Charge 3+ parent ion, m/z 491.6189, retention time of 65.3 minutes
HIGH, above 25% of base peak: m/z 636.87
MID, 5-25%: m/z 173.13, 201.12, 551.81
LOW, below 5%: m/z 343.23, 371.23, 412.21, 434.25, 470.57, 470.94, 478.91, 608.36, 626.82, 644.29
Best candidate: TVGIITETDIVRR
Reliability: uncertain
Not ruled out: TVGIITETDLVRR (outside chance)
What each peak is for the first candidate: 173.13 -> a2 | 201.12 -> b2 | 343.23 -> a4 | 371.23 -> b4 | 551.81 -> y9^2+ | 608.36 -> y10^2+ | 636.87 -> y11^2+

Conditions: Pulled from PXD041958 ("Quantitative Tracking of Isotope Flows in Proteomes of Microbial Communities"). Recorded for this sample: organism: acid mine drainage microbial community; material: biofilm; time: time point 0; setting: laboratory bioreactor, 40 °C, aerobic. Cleaved with trypsin. Note that the data were acquired on LTQ Orbitrap Velos with CID fragmentation.